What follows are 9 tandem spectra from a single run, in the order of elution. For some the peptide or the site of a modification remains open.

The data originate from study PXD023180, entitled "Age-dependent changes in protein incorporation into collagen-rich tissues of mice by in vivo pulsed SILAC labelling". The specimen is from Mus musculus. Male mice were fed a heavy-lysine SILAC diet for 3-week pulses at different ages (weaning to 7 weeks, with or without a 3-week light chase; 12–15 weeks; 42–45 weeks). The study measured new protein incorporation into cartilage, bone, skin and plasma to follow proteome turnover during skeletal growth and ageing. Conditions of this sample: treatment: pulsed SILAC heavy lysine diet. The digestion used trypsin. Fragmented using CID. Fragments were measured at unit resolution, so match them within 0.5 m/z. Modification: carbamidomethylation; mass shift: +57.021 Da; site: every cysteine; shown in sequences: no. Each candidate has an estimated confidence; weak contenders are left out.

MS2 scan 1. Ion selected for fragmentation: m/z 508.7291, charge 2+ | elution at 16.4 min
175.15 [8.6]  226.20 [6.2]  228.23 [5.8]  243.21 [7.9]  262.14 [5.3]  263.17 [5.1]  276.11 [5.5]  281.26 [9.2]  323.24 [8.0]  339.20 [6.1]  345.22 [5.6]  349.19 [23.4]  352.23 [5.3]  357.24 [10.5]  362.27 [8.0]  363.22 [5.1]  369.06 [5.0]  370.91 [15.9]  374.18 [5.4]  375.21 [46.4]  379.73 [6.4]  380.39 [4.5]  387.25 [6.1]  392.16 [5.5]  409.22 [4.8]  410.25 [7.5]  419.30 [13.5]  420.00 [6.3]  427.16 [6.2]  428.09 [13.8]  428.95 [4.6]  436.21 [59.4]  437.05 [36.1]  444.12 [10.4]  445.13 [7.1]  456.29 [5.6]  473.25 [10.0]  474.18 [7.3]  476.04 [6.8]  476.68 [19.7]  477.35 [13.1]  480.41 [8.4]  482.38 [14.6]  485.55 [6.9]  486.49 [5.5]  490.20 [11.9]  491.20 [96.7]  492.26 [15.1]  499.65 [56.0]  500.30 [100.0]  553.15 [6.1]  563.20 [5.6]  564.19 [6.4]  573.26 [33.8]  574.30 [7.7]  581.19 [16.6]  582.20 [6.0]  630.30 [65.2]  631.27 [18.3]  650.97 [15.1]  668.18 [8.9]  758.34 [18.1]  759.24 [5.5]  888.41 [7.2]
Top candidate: GSNQGHSSSR, secure
Modifications: none | Residues whose order the peaks leave open: S2-N3
Explained peaks:
175.15 [8.6] [y1]  226.20 [6.2] [n/a]  228.23 [5.8] [n/a]  243.21 [7.9] [n/a]  262.14 [5.3] [y2]  263.17 [5.1] [n/a]  276.11 [5.5] [n/a]  281.26 [9.2] [n/a]  323.24 [8.0] [n/a]  339.20 [6.1] [n/a]  345.22 [5.6] [n/a]  349.19 [23.4] [y3]  352.23 [5.3] [n/a]  357.24 [10.5] [n/a]  362.27 [8.0] [n/a]  363.22 [5.1] [n/a]  369.06 [5.0] [b4-H2O]  370.91 [15.9] [y7-H2O^2]  374.18 [5.4] [n/a]  375.21 [46.4] [n/a]  379.73 [6.4] [y7^2]  380.39 [4.5] [n/a]  387.25 [6.1] [b4]  392.16 [5.5] [n/a]  409.22 [4.8] [n/a]  410.25 [7.5] [n/a]  419.30 [13.5] [n/a]  420.00 [6.3] [n/a]  427.16 [6.2] [b5-NH3]  428.09 [13.8] [n/a]  428.95 [4.6] [n/a]  436.21 [59.4] [y4]  437.05 [36.1] [n/a]  444.12 [10.4] [b5]  445.13 [7.1] [n/a]  456.29 [5.6] [n/a]  473.25 [10.0] [n/a]  474.18 [7.3] [n/a]  476.04 [6.8] [n/a]  476.68 [19.7] [n/a]  477.35 [13.1] [n/a]  480.41 [8.4] [y9^2]  482.38 [14.6] [n/a]  485.55 [6.9] [n/a]  486.49 [5.5] [n/a]  490.20 [11.9] [n/a]  491.20 [96.7] [n/a]  492.26 [15.1] [n/a]  499.65 [56.0] [p-H2O^2]  500.30 [100.0] [n/a]  553.15 [6.1] [n/a]  563.20 [5.6] [b6-H2O]  564.19 [6.4] [b6-NH3]  573.26 [33.8] [y5]  574.30 [7.7] [y5+i]  581.19 [16.6] [b6]  582.20 [6.0] [b6+i]  630.30 [65.2] [y6]  631.27 [18.3] [y6+i]  650.97 [15.1] [n/a]  668.18 [8.9] [b7]  758.34 [18.1] [y7]  759.24 [5.5] [y7+i]  888.41 [7.2] [n/a]

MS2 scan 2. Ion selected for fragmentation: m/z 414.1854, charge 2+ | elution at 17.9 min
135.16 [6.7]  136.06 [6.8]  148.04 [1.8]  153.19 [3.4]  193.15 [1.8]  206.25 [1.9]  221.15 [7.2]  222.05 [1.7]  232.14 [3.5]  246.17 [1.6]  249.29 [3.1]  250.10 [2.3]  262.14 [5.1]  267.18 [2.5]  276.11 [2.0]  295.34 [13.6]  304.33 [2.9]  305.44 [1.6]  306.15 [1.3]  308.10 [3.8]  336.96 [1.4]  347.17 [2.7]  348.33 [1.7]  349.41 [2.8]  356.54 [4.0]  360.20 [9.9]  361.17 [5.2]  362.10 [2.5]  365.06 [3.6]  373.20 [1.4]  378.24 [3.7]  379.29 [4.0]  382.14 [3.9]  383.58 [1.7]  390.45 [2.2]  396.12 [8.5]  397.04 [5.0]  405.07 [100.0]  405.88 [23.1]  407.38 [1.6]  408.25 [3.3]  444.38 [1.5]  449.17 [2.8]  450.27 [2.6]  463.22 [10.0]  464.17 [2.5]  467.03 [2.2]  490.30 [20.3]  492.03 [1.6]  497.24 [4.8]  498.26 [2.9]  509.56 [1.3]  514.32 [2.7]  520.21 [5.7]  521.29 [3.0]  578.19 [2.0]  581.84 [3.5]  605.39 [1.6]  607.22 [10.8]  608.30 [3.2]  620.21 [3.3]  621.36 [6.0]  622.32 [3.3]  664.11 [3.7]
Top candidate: YGSGGGSSR, secure
Modifications: none | Residues whose order the peaks leave open: Y1-G2, G5-S7, S8-R9
Explained peaks:
135.16 [6.7] [n/a]  136.06 [6.8] [n/a]  148.04 [1.8] [n/a]  153.19 [3.4] [n/a]  193.15 [1.8] [n/a]  206.25 [1.9] [n/a]  221.15 [7.2] [b2]  222.05 [1.7] [n/a]  232.14 [3.5] [n/a]  246.17 [1.6] [n/a]  249.29 [3.1] [n/a]  250.10 [2.3] [n/a]  262.14 [5.1] [y2]  267.18 [2.5] [n/a]  276.11 [2.0] [n/a]  295.34 [13.6] [y7-H2O^2]  304.33 [2.9] [n/a]  305.44 [1.6] [n/a]  306.15 [1.3] [n/a]  308.10 [3.8] [b3]  336.96 [1.4] [n/a]  347.17 [2.7] [b4-H2O]  348.33 [1.7] [n/a]  349.41 [2.8] [n/a]  356.54 [4.0] [n/a]  360.20 [9.9] [n/a]  361.17 [5.2] [n/a]  362.10 [2.5] [n/a]  365.06 [3.6] [b4]  373.20 [1.4] [n/a]  378.24 [3.7] [n/a]  379.29 [4.0] [n/a]  382.14 [3.9] [n/a]  383.58 [1.7] [n/a]  390.45 [2.2] [n/a]  396.12 [8.5] [n/a]  397.04 [5.0] [n/a]  405.07 [100.0] [p-H2O^2]  405.88 [23.1] [n/a]  407.38 [1.6] [n/a]  408.25 [3.3] [n/a]  444.38 [1.5] [n/a]  449.17 [2.8] [n/a]  450.27 [2.6] [n/a]  463.22 [10.0] [y5]  464.17 [2.5] [y5+i]  467.03 [2.2] [n/a]  490.30 [20.3] [n/a]  492.03 [1.6] [n/a]  497.24 [4.8] [n/a]  498.26 [2.9] [n/a]  509.56 [1.3] [n/a]  514.32 [2.7] [n/a]  520.21 [5.7] [y6]  521.29 [3.0] [n/a]  578.19 [2.0] [n/a]  581.84 [3.5] [n/a]  605.39 [1.6] [n/a]  607.22 [10.8] [y7]  608.30 [3.2] [y7+i]  620.21 [3.3] [n/a]  621.36 [6.0] [n/a]  622.32 [3.3] [n/a]  664.11 [3.7] [n/a]

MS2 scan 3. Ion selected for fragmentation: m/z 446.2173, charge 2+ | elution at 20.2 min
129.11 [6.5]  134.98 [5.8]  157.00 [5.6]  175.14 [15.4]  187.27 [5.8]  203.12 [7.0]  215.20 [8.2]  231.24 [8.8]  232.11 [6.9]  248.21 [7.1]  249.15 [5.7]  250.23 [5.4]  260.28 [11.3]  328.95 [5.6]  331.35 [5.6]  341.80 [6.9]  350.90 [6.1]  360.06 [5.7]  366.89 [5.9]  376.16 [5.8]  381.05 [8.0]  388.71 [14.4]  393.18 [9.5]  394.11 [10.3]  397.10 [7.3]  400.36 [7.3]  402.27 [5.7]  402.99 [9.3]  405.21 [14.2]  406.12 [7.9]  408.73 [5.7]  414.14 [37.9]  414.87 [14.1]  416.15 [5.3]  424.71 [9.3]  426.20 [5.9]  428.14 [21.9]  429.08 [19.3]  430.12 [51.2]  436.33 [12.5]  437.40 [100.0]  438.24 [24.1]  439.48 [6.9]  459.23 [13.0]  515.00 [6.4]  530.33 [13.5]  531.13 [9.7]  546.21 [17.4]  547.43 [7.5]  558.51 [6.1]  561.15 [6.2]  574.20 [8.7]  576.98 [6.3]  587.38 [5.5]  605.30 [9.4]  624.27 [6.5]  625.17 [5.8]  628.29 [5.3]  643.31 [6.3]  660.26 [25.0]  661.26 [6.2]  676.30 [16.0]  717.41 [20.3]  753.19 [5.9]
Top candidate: SSGNSGGLGR, secure
Modifications: none | Residues whose order the peaks leave open: S2-N4, G7-R10
Explained peaks:
129.11 [6.5] [n/a]  134.98 [5.8] [n/a]  157.00 [5.6] [n/a]  175.14 [15.4] [y1 or b2]  187.27 [5.8] [n/a]  203.12 [7.0] [n/a]  215.20 [8.2] [n/a]  231.24 [8.8] [n/a]  232.11 [6.9] [n/a]  248.21 [7.1] [n/a]  249.15 [5.7] [n/a]  250.23 [5.4] [n/a]  260.28 [11.3] [n/a]  328.95 [5.6] [n/a]  331.35 [5.6] [n/a]  341.80 [6.9] [n/a]  350.90 [6.1] [n/a]  360.06 [5.7] [n/a]  366.89 [5.9] [n/a]  376.16 [5.8] [n/a]  381.05 [8.0] [n/a]  388.71 [14.4] [n/a]  393.18 [9.5] [n/a]  394.11 [10.3] [n/a]  397.10 [7.3] [n/a]  400.36 [7.3] [n/a]  402.27 [5.7] [y4]  402.99 [9.3] [y9^2]  405.21 [14.2] [a5]  406.12 [7.9] [n/a]  408.73 [5.7] [n/a]  414.14 [37.9] [n/a]  414.87 [14.1] [n/a]  416.15 [5.3] [b5-NH3]  424.71 [9.3] [n/a]  426.20 [5.9] [n/a]  428.14 [21.9] [n/a]  429.08 [19.3] [n/a]  430.12 [51.2] [n/a]  436.33 [12.5] [n/a]  437.40 [100.0] [p-H2O^2]  438.24 [24.1] [n/a]  439.48 [6.9] [n/a]  459.23 [13.0] [y5]  515.00 [6.4] [n/a]  530.33 [13.5] [n/a]  531.13 [9.7] [n/a]  546.21 [17.4] [y6]  547.43 [7.5] [n/a]  558.51 [6.1] [n/a]  561.15 [6.2] [n/a]  574.20 [8.7] [n/a]  576.98 [6.3] [n/a]  587.38 [5.5] [n/a]  605.30 [9.4] [n/a]  624.27 [6.5] [n/a]  625.17 [5.8] [n/a]  628.29 [5.3] [n/a]  643.31 [6.3] [n/a]  660.26 [25.0] [y7 or b8]  661.26 [6.2] [n/a]  676.30 [16.0] [n/a]  717.41 [20.3] [y8 or b9]  753.19 [5.9] [n/a]

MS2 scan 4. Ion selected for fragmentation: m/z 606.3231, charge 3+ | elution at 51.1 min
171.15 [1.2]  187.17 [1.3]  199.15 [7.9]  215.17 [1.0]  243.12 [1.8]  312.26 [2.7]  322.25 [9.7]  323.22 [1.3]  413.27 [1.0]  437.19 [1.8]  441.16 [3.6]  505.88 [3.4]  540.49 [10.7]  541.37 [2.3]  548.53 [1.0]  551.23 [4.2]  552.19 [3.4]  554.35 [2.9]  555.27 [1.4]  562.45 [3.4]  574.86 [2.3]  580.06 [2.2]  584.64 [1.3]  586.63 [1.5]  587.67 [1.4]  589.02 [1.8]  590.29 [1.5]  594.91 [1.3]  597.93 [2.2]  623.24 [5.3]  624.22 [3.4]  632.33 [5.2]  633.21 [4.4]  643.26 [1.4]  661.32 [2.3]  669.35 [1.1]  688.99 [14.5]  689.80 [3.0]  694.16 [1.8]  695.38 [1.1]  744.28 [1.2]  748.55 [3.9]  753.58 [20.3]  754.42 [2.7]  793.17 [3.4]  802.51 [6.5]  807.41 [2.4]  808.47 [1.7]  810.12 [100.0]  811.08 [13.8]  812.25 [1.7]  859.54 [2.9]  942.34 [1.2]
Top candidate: VVLEIDNARLAADDFR, secure
Modifications: none | Residues whose order the peaks leave open: N7-R9, A12-D14, F15-R16
Explained peaks:
171.15 [1.2] [n/a]  187.17 [1.3] [n/a]  199.15 [7.9] [b2]  215.17 [1.0] [n/a]  243.12 [1.8] [n/a]  312.26 [2.7] [b3]  322.25 [9.7] [y2]  323.22 [1.3] [n/a]  413.27 [1.0] [n/a]  437.19 [1.8] [n/a]  441.16 [3.6] [b4]  505.88 [3.4] [b9^2]  540.49 [10.7] [y14^3]  541.37 [2.3] [n/a]  548.53 [1.0] [n/a]  551.23 [4.2] [n/a]  552.19 [3.4] [n/a]  554.35 [2.9] [b5]  555.27 [1.4] [b5+i]  562.45 [3.4] [b10^2]  574.86 [2.3] [y10^2]  580.06 [2.2] [n/a]  584.64 [1.3] [n/a]  586.63 [1.5] [n/a]  587.67 [1.4] [n/a]  589.02 [1.8] [n/a]  590.29 [1.5] [n/a]  594.91 [1.3] [n/a]  597.93 [2.2] [b11^2]  623.24 [5.3] [y5]  624.22 [3.4] [n/a]  632.33 [5.2] [y11^2]  633.21 [4.4] [n/a]  643.26 [1.4] [n/a]  661.32 [2.3] [n/a]  669.35 [1.1] [n/a]  688.99 [14.5] [y12^2]  689.80 [3.0] [n/a]  694.16 [1.8] [n/a]  695.38 [1.1] [n/a]  744.28 [1.2] [n/a]  748.55 [3.9] [b14^2]  753.58 [20.3] [y13^2]  754.42 [2.7] [n/a]  793.17 [3.4] [n/a]  802.51 [6.5] [n/a]  807.41 [2.4] [y7]  808.47 [1.7] [n/a]  810.12 [100.0] [y14^2]  811.08 [13.8] [n/a]  812.25 [1.7] [n/a]  859.54 [2.9] [y15^2]  942.34 [1.2] [n/a]

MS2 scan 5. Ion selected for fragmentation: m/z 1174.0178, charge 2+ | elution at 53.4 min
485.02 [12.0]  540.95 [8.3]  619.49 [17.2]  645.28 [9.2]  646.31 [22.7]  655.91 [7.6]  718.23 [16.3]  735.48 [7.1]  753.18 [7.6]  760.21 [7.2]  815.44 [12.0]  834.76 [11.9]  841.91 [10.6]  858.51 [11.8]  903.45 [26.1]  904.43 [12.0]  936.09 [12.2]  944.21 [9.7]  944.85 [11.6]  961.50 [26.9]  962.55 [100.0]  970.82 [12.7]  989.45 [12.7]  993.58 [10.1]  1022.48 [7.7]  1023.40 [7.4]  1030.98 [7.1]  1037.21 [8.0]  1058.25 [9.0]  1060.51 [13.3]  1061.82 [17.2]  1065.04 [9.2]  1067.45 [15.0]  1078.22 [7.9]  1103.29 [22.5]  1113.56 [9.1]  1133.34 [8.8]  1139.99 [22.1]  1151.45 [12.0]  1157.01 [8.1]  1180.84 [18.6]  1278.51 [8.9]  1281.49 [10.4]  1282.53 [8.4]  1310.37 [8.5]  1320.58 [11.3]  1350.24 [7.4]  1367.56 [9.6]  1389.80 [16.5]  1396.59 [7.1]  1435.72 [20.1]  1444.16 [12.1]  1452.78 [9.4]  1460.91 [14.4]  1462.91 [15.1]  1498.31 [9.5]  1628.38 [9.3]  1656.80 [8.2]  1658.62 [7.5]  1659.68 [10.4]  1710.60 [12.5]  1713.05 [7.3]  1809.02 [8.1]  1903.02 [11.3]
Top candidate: GDFANANNFDNTYGQVSEDLR, favoured
Explained peaks:
485.02 [12.0] [n/a]  540.95 [8.3] [n/a]  619.49 [17.2] [y5]  645.28 [9.2] [n/a]  646.31 [22.7] [n/a]  655.91 [7.6] [n/a]  718.23 [16.3] [y6]  735.48 [7.1] [n/a]  753.18 [7.6] [n/a]  760.21 [7.2] [n/a]  815.44 [12.0] [n/a]  834.76 [11.9] [n/a]  841.91 [10.6] [n/a]  858.51 [11.8] [n/a]  903.45 [26.1] [y8]  904.43 [12.0] [y8+i]  936.09 [12.2] [n/a]  944.21 [9.7] [n/a]  944.85 [11.6] [n/a]  961.50 [26.9] [n/a]  962.55 [100.0] [n/a]  970.82 [12.7] [n/a]  989.45 [12.7] [n/a]  993.58 [10.1] [n/a]  1022.48 [7.7] [n/a]  1023.40 [7.4] [n/a]  1030.98 [7.1] [n/a]  1037.21 [8.0] [n/a]  1058.25 [9.0] [n/a]  1060.51 [13.3] [n/a]  1061.82 [17.2] [n/a]  1065.04 [9.2] [n/a]  1067.45 [15.0] [n/a]  1078.22 [7.9] [n/a]  1103.29 [22.5] [n/a]  1113.56 [9.1] [n/a]  1133.34 [8.8] [n/a]  1139.99 [22.1] [n/a]  1151.45 [12.0] [n/a]  1157.01 [8.1] [n/a]  1180.84 [18.6] [n/a]  1278.51 [8.9] [n/a]  1281.49 [10.4] [b12 or y11]  1282.53 [8.4] [n/a]  1310.37 [8.5] [n/a]  1320.58 [11.3] [n/a]  1350.24 [7.4] [n/a]  1367.56 [9.6] [n/a]  1389.80 [16.5] [n/a]  1396.59 [7.1] [y12]  1435.72 [20.1] [n/a]  1444.16 [12.1] [n/a]  1452.78 [9.4] [n/a]  1460.91 [14.4] [n/a]  1462.91 [15.1] [n/a]  1498.31 [9.5] [n/a]  1628.38 [9.3] [n/a]  1656.80 [8.2] [n/a]  1658.62 [7.5] [n/a]  1659.68 [10.4] [n/a]  1710.60 [12.5] [b16-H2O]  1713.05 [7.3] [n/a]  1809.02 [8.1] [n/a]  1903.02 [11.3] [n/a]

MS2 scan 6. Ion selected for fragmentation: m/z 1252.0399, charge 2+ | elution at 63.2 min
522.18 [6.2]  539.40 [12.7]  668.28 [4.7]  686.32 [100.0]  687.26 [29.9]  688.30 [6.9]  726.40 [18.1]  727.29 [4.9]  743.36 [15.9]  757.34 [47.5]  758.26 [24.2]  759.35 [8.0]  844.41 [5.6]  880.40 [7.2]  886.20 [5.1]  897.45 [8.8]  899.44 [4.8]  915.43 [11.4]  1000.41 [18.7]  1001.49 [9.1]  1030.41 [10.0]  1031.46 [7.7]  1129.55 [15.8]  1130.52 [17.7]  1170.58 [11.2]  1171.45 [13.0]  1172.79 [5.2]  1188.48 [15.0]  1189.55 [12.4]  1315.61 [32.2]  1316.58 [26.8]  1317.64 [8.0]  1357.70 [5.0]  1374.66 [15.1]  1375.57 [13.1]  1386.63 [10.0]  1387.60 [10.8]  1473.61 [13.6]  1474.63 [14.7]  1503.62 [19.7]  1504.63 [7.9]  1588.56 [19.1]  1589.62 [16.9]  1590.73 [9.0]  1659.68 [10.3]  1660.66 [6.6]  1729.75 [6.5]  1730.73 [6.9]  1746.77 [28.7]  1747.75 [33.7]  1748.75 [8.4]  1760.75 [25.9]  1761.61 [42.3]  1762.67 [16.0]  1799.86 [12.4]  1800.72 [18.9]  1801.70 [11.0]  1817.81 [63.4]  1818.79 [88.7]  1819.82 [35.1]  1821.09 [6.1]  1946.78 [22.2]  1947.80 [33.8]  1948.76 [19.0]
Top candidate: DNLTLWTADSAGEEGGEAPEEPQS, secure
Modifications: none | Residues whose order the peaks leave open: D1-L5, G12-E13, P19-S24
Explained peaks:
522.18 [6.2] [n/a]  539.40 [12.7] [b5-H2O]  668.28 [4.7] [y6-H2O]  686.32 [100.0] [y6]  687.26 [29.9] [y6+i]  688.30 [6.9] [n/a]  726.40 [18.1] [b6-NH3]  727.29 [4.9] [b6-NH3+i]  743.36 [15.9] [b6]  757.34 [47.5] [y7]  758.26 [24.2] [y7+i]  759.35 [8.0] [n/a]  844.41 [5.6] [b7]  880.40 [7.2] [n/a]  886.20 [5.1] [y8]  897.45 [8.8] [b8-H2O]  899.44 [4.8] [n/a]  915.43 [11.4] [b8]  1000.41 [18.7] [y10]  1001.49 [9.1] [y10+i]  1030.41 [10.0] [b9]  1031.46 [7.7] [b9+i]  1129.55 [15.8] [y11]  1130.52 [17.7] [n/a]  1170.58 [11.2] [b11-H2O]  1171.45 [13.0] [b11-NH3]  1172.79 [5.2] [n/a]  1188.48 [15.0] [b11]  1189.55 [12.4] [b11+i]  1315.61 [32.2] [y13]  1316.58 [26.8] [y13+i]  1317.64 [8.0] [n/a]  1357.70 [5.0] [b13-NH3]  1374.66 [15.1] [b13]  1375.57 [13.1] [b13+i]  1386.63 [10.0] [y14]  1387.60 [10.8] [y14+i]  1473.61 [13.6] [y15]  1474.63 [14.7] [y15+i]  1503.62 [19.7] [b14]  1504.63 [7.9] [b14+i]  1588.56 [19.1] [y16]  1589.62 [16.9] [y16+i]  1590.73 [9.0] [n/a]  1659.68 [10.3] [y17]  1660.66 [6.6] [y17+i]  1729.75 [6.5] [b17-NH3]  1730.73 [6.9] [b17-NH3+i]  1746.77 [28.7] [b17]  1747.75 [33.7] [b17+i]  1748.75 [8.4] [n/a]  1760.75 [25.9] [y18]  1761.61 [42.3] [n/a]  1762.67 [16.0] [n/a]  1799.86 [12.4] [b18-H2O]  1800.72 [18.9] [b18-NH3]  1801.70 [11.0] [b18-NH3+i]  1817.81 [63.4] [b18]  1818.79 [88.7] [b18+i]  1819.82 [35.1] [n/a]  1821.09 [6.1] [n/a]  1946.78 [22.2] [y19]  1947.80 [33.8] [n/a]  1948.76 [19.0] [n/a]

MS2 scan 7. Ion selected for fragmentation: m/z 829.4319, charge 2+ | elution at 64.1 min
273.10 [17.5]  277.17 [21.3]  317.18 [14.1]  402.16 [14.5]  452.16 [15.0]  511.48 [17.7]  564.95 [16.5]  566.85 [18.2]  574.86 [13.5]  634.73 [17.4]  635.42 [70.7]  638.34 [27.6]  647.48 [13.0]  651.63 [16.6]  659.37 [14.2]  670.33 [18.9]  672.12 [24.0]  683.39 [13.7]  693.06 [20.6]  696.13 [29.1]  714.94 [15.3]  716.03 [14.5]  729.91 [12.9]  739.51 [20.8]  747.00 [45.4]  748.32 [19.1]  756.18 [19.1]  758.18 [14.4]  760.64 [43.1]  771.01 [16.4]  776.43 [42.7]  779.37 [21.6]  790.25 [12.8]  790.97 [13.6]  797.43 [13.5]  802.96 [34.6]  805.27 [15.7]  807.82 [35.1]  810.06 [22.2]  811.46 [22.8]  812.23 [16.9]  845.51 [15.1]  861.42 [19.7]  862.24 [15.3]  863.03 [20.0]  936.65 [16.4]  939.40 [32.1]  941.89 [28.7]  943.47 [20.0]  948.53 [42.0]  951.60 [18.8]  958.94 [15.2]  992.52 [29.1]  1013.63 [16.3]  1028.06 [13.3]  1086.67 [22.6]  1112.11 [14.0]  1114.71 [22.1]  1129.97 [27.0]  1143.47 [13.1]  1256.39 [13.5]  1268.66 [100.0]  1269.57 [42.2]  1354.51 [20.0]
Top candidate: FEIPYFTTSGIQVR, probable
Modifications: none | Residues whose order the peaks leave open: P4-F6, Q12-R14
Explained peaks:
273.10 [17.5] [n/a]  277.17 [21.3] [b2]  317.18 [14.1] [n/a]  402.16 [14.5] [y3]  452.16 [15.0] [n/a]  511.48 [17.7] [n/a]  564.95 [16.5] [n/a]  566.85 [18.2] [n/a]  574.86 [13.5] [n/a]  634.73 [17.4] [n/a]  635.42 [70.7] [n/a]  638.34 [27.6] [n/a]  647.48 [13.0] [n/a]  651.63 [16.6] [n/a]  659.37 [14.2] [y6]  670.33 [18.9] [n/a]  672.12 [24.0] [n/a]  683.39 [13.7] [n/a]  693.06 [20.6] [n/a]  696.13 [29.1] [n/a]  714.94 [15.3] [n/a]  716.03 [14.5] [n/a]  729.91 [12.9] [n/a]  739.51 [20.8] [n/a]  747.00 [45.4] [y13-H2O^2]  748.32 [19.1] [n/a]  756.18 [19.1] [y13^2]  758.18 [14.4] [n/a]  760.64 [43.1] [y7]  771.01 [16.4] [n/a]  776.43 [42.7] [n/a]  779.37 [21.6] [b6-H2O]  790.25 [12.8] [n/a]  790.97 [13.6] [n/a]  797.43 [13.5] [b6]  802.96 [34.6] [n/a]  805.27 [15.7] [n/a]  807.82 [35.1] [n/a]  810.06 [22.2] [n/a]  811.46 [22.8] [n/a]  812.23 [16.9] [n/a]  845.51 [15.1] [n/a]  861.42 [19.7] [y8]  862.24 [15.3] [n/a]  863.03 [20.0] [n/a]  936.65 [16.4] [n/a]  939.40 [32.1] [n/a]  941.89 [28.7] [n/a]  943.47 [20.0] [n/a]  948.53 [42.0] [n/a]  951.60 [18.8] [n/a]  958.94 [15.2] [n/a]  992.52 [29.1] [n/a]  1013.63 [16.3] [n/a]  1028.06 [13.3] [n/a]  1086.67 [22.6] [b9]  1112.11 [14.0] [n/a]  1114.71 [22.1] [n/a]  1129.97 [27.0] [n/a]  1143.47 [13.1] [b10]  1256.39 [13.5] [n/a]  1268.66 [100.0] [y11]  1269.57 [42.2] [y11+i]  1354.51 [20.0] [n/a]

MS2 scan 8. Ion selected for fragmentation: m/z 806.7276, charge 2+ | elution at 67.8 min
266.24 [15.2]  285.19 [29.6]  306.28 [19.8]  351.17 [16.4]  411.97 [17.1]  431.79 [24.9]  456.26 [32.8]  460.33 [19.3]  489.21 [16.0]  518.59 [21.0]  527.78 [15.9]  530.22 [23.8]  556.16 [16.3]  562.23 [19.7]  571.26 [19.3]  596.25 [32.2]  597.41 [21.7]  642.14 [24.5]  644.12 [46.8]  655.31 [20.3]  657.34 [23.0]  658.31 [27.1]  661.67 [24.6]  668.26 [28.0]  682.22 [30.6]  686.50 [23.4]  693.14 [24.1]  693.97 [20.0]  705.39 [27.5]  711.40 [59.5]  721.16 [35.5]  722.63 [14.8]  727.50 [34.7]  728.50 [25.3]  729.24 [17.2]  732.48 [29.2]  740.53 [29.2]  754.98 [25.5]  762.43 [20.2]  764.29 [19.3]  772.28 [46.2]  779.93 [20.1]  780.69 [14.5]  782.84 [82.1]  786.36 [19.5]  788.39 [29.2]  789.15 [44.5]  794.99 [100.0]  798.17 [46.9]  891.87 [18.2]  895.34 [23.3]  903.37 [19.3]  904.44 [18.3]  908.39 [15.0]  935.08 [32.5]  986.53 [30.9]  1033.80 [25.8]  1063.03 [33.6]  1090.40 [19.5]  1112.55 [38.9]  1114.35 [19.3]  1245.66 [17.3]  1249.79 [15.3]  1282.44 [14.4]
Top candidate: not identified

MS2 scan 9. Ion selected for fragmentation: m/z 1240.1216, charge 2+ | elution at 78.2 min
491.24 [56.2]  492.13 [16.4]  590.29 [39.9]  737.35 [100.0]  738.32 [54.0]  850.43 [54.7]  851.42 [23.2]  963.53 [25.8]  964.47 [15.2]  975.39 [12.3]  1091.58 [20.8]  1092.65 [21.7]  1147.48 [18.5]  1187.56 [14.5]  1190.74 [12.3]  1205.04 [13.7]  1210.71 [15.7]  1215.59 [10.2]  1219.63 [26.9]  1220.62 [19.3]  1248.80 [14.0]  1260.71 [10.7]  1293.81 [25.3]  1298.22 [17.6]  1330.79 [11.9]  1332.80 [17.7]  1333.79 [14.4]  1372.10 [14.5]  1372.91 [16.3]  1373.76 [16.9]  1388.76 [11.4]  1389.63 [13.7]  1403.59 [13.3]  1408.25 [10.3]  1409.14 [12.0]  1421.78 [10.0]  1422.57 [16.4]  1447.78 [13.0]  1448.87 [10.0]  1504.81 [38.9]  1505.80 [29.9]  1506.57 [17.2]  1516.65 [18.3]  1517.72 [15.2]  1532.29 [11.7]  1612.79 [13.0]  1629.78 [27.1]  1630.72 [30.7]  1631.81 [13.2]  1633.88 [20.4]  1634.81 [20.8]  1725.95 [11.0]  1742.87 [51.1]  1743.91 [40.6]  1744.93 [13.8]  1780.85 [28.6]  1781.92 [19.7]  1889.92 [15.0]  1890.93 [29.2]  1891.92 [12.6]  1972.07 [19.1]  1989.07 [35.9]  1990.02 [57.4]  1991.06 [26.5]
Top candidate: ILDDEIFEGDIQQLLFVSDNR, secure
Modifications: none | Residues whose order the peaks leave open: I1-I6, S18-R21
Explained peaks:
491.24 [56.2] [y4]  492.13 [16.4] [y4+i]  590.29 [39.9] [y5]  737.35 [100.0] [y6]  738.32 [54.0] [y6+i]  850.43 [54.7] [y7]  851.42 [23.2] [y7+i]  963.53 [25.8] [y8]  964.47 [15.2] [y8+i]  975.39 [12.3] [b8]  1091.58 [20.8] [y9]  1092.65 [21.7] [n/a]  1147.48 [18.5] [b10]  1187.56 [14.5] [n/a]  1190.74 [12.3] [n/a]  1205.04 [13.7] [n/a]  1210.71 [15.7] [n/a]  1215.59 [10.2] [n/a]  1219.63 [26.9] [y10]  1220.62 [19.3] [y10+i]  1248.80 [14.0] [n/a]  1260.71 [10.7] [b11]  1293.81 [25.3] [n/a]  1298.22 [17.6] [n/a]  1330.79 [11.9] [n/a]  1332.80 [17.7] [y11]  1333.79 [14.4] [y11+i]  1372.10 [14.5] [n/a]  1372.91 [16.3] [n/a]  1373.76 [16.9] [n/a]  1388.76 [11.4] [b12]  1389.63 [13.7] [n/a]  1403.59 [13.3] [n/a]  1408.25 [10.3] [n/a]  1409.14 [12.0] [n/a]  1421.78 [10.0] [n/a]  1422.57 [16.4] [n/a]  1447.78 [13.0] [y12]  1448.87 [10.0] [y12+i]  1504.81 [38.9] [y13]  1505.80 [29.9] [y13+i]  1506.57 [17.2] [n/a]  1516.65 [18.3] [b13]  1517.72 [15.2] [b13+i]  1532.29 [11.7] [n/a]  1612.79 [13.0] [b14-NH3]  1629.78 [27.1] [b14]  1630.72 [30.7] [b14+i]  1631.81 [13.2] [n/a]  1633.88 [20.4] [y14]  1634.81 [20.8] [y14+i]  1725.95 [11.0] [n/a]  1742.87 [51.1] [b15]  1743.91 [40.6] [b15+i]  1744.93 [13.8] [n/a]  1780.85 [28.6] [y15]  1781.92 [19.7] [y15+i]  1889.92 [15.0] [b16]  1890.93 [29.2] [n/a]  1891.92 [12.6] [n/a]  1972.07 [19.1] [b17-NH3]  1989.07 [35.9] [b17]  1990.02 [57.4] [n/a]  1991.06 [26.5] [n/a]